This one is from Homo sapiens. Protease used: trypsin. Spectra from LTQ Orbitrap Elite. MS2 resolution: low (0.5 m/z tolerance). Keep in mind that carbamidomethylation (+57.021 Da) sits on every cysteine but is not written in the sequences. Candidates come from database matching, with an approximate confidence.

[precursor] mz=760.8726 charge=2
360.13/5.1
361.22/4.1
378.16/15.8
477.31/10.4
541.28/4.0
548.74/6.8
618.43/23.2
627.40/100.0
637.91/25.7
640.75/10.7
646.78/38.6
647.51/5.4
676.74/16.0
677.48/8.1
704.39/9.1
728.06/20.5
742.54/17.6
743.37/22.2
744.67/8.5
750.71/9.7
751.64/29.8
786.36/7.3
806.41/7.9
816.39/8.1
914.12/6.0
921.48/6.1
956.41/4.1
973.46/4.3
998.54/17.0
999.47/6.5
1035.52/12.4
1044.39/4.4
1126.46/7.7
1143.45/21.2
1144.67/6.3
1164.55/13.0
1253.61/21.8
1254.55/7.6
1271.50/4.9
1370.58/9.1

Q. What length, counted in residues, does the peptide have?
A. 13 amino acid residues.

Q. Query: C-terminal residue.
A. Lysine (K)

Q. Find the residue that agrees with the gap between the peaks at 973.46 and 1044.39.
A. Between the peaks lies a gap of 70.93, matching alanine (A), for which the residue mass is 71.04.

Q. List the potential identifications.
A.
  DIQENDEEAVQVK[Label:2H(4)]	confident

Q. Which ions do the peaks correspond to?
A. 360.13 = y3-H2O; 378.16 = y3; 477.31 = y4; 637.91 = y11-H2O++; 646.78 = y11++; 677.48 = y6; 751.64 = prec-H2O++; 806.41 = y7; 921.48 = y8; 956.41 = b8-NH3; 973.46 = b8; 1035.52 = y9; 1044.39 = b9; 1126.46 = b10-NH3; 1143.45 = b10; 1164.55 = y10; 1253.61 = b11-H2O; 1271.50 = b11; 1370.58 = b12

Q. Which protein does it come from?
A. 26S proteasome non-ATPase regulatory subunit 11 (PSMD11, O00231), residues 34 to 46.

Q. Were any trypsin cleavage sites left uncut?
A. There are none.

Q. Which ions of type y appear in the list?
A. y3, y4, y6, y7, y8, y9, y10 and y11.